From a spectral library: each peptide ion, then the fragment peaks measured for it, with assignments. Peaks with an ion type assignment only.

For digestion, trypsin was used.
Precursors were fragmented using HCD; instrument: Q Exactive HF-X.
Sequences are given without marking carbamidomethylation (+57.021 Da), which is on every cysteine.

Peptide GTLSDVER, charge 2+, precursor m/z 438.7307
102.057 (0.05)(E immonium) 131.083 (0.24)(a2) 141.068 (0.07)(b2-H2O) 159.079 (0.20)(b2) 173.131 (0.07)(int LS-CO)
175.122 (0.23)(y1) 187.147 (0.08)(int TL-CO) 201.126 (0.11)(int LS) 215.142 (0.04)(int TL) 254.153 (0.17)(b3-H2O)
287.139 (0.05)(y2-NH3) 304.165 (0.06)(y2) 359.695 (0.03)(y6^2) 403.237 (0.24)(y3) 518.264 (0.32)(y4)
587.287 (0.03)(y5-H2O) 605.298 (1.00)(y5) 718.383 (0.46)(y6)
Confidence in the match: very strong, 99%

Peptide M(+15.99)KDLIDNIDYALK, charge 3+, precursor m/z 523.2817
129.104 (0.29)(y1-H2O) 130.088 (0.20)(y1-NH3) 136.078 (0.25)(Y immonium) 147.115 (0.42)(y1) 260.201 (0.28)(y2)
276.142 (0.13)(b2) 331.239 (0.23)(y3) 350.139 (0.39)(int DYA) 366.689 (0.06)(b6^2) 391.170 (0.20)(b3)
415.196 (0.07)(b7-NH3^2) 463.226 (0.10)(int IDYA) 494.306 (0.54)(y4) 504.256 (0.63)(b4) 589.347 (0.07)(a5)
609.333 (1.00)(y5) 617.342 (0.17)(b5) 722.419 (0.28)(y6) 732.372 (0.17)(b6) 819.444 (0.07)(y7-NH3)
829.387 (0.07)(b7-NH3) 836.461 (0.15)(y7) 846.418 (0.23)(b7) 951.491 (0.21)(y8)
Confidence in the match: very strong, 99%

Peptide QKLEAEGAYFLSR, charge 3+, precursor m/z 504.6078
101.073 (0.05)(a1) 102.057 (0.16)(E immonium) 120.083 (0.45)(F immonium) 136.078 (1.00)(Y immonium) 158.095 (0.04)(y1-NH3)
175.122 (0.24)(y1) 239.154 (0.05)(b2-H2O) 240.138 (0.07)(b2-NH3) 245.128 (0.08)(y2-NH3) 261.659 (0.05)(y4^2)
262.155 (0.23)(y2) 343.192 (0.06)(y5^2) 358.215 (0.04)(y3-NH3) 375.240 (0.60)(y3) 522.311 (0.84)(y4)
553.309 (0.05)(b5-NH3) 681.371 (0.06)(b6-H2O) 685.376 (0.52)(y5) 739.381 (0.05)(y6-NH3) 756.410 (0.12)(y6)
809.429 (0.09)(b8-H2O) 813.437 (0.18)(y7) 827.436 (0.09)(b8)
Confidence in the match: very strong, 99%